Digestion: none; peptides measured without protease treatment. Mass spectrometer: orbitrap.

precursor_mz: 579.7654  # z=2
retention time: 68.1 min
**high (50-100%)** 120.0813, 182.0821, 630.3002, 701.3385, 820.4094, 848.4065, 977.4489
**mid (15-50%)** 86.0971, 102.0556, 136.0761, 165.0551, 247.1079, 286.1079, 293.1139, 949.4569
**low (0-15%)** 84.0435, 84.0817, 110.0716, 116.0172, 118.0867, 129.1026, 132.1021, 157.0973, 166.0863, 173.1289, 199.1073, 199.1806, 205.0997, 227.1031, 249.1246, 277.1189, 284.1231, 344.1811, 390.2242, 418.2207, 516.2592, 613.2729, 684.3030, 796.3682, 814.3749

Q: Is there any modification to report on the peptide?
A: No, none to report.

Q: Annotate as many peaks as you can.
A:
y1: 182.0821
b3: 418.2207
b5: 630.3002
b6: 701.3385
b7: 848.4065
b8: 977.4489
y2-H2O: 293.1139
b5-NH3: 613.2729
a3: 390.2242
a7: 820.4094
a8: 949.4569
internal-FE-CO: 249.1246
internal-FE: 277.1189
internal-PDA: 284.1231
imm E-H2O: 84.0435
imm E: 102.0556
imm F: 120.0813
imm Y: 136.0761

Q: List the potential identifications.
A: RNFPDAFEY
Confidence: confident
Alternatives: none close

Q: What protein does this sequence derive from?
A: Carboxypeptidase M (CPM, P14384), residues 154 to 162.

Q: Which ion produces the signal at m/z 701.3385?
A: The annotation at m/z 701.3385 is b6, which stands for the first 6 residues (RNFPDA), charge 1+.

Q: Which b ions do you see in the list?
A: b3, b5, b6, b7 and b8.